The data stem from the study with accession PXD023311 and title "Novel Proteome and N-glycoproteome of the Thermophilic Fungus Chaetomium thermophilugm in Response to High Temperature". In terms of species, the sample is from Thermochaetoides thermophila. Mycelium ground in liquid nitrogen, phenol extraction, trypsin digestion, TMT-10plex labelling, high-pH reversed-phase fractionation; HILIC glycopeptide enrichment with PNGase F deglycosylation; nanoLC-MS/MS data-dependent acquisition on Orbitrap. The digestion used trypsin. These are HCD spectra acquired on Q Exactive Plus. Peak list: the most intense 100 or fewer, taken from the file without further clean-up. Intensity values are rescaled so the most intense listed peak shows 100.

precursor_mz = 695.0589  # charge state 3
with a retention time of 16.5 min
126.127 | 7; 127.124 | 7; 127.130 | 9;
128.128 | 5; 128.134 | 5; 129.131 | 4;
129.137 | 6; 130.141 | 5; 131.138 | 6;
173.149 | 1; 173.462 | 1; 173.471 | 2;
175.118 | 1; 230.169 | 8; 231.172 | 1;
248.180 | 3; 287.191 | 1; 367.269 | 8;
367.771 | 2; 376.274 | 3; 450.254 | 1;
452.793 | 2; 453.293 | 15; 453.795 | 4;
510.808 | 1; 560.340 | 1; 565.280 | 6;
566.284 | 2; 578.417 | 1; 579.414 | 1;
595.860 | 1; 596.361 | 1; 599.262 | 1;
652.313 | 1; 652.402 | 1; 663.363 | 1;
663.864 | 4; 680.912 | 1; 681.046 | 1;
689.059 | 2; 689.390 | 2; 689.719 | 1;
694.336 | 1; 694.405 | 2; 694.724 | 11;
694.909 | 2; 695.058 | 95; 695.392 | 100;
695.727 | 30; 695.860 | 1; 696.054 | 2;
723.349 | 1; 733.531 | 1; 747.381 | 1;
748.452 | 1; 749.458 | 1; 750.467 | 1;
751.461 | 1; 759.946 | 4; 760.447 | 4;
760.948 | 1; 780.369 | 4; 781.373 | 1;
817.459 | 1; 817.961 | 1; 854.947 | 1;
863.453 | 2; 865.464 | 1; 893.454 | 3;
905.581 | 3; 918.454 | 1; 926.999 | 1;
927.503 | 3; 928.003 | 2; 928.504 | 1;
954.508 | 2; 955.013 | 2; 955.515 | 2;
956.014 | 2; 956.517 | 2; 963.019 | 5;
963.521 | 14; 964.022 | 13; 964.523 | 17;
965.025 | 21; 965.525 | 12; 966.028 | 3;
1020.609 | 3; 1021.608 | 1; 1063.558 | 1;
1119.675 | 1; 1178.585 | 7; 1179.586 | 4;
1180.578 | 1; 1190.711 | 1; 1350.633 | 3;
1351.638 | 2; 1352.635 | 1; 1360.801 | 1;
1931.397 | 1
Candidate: [TMT6plex]-GYDSAGLAVDGDK[TMT6plex]K[TMT6plex] [99%]
Calculated monoisotopic mass: 2082.1566 Da
Share of listed intensity explained: 72%
Backbone bonds with an ion: 12 of 13
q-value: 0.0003
Source protein: glutamine--fructose-6-phosphate transaminase (isomerizing) (CTHT_0003740, G0RZP9)
Residues: 83-96
Precursor neutral mass: 2082.155 Da
Order not fixed by the main ion series: G11-D12
Fragment assignments: 126.127 -> reporter; 127.124 -> reporter; 127.130 -> reporter; 128.128 -> reporter; 128.134 -> reporter; 129.131 -> reporter; 129.137 -> reporter; 130.141 -> reporter; 131.138 -> reporter; 230.169 -> whole tag; 231.172 -> whole tag M+1; 287.191 -> b1; 367.269 -> y2++; 367.771 -> y2++ M+1; 376.274 -> y1; 450.254 -> b2; 453.293 -> y4++; 453.795 -> y4++ M+1; 510.808 -> y5++; 560.340 -> y6++; 565.280 -> b3; 566.284 -> b3 M+1; 595.860 -> y7++; 596.361 -> y7++ M+1; 652.313 -> b4; 652.402 -> y8++; 680.912 -> y9++; 689.059 -> prec-H2O+++; 689.390 -> prec-H2O+++ M+1; 689.719 -> prec-H2O+++ M+2; 695.058 -> prec+++; 695.392 -> prec+++ M+1; 695.727 -> prec+++ M+2; 723.349 -> b5; 733.531 -> y2; 759.946 -> y11++; 760.447 -> y11++ M+1; 760.948 -> y11++ M+2; 780.369 -> b6; 781.373 -> b6 M+1; 817.459 -> y12++; 817.961 -> y12++ M+1; 865.464 -> a7; 893.454 -> b7; 905.581 -> y4; 1020.609 -> y5; 1021.608 -> y5 M+1; 1063.558 -> b9; 1119.675 -> y6; 1178.585 -> b10; 1179.586 -> b10 M+1; 1190.711 -> y7; 1350.633 -> b12; 1351.638 -> b12 M+1; 1352.635 -> b12 M+2